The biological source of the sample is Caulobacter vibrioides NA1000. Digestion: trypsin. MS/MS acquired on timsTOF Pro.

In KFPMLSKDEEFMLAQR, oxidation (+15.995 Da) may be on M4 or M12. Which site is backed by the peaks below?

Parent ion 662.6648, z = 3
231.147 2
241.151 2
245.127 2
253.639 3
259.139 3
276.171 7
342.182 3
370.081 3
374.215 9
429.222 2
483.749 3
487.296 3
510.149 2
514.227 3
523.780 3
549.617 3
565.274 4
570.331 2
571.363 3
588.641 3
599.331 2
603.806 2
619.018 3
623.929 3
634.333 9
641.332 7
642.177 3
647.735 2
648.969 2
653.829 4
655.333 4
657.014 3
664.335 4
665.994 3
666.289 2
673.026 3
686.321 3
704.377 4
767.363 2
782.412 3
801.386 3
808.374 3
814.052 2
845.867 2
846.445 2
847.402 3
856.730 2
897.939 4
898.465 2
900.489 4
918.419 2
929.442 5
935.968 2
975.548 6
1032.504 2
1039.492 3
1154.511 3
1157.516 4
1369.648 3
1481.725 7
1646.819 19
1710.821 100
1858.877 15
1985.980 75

y5+ at 634.333, b6+ at 704.377 and y9+ at 1154.511 will fit M12 but will not fit M4. Site = M12; peptide = KFPMLSKDEEFM(+15.99)LAQR.

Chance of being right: 0.99
Interpreted peaks:
y14+ 1710.821
parent+ 1985.980
y14-CH4SO+ 1646.819
y3+ 374.215
y5+ 634.333
b2+ 276.171
parent-CH4SO+++ 641.332
y15++ 929.442
b6+ 704.377
b15-NH3++ 897.939
y4+ 487.296
y9+ 1154.511
y8+ 1039.492
internal PML 342.182
y14-NH3++ 847.402
y11+ 1369.648
b5-H2O+ 599.331
y7-CH4SO+ 846.445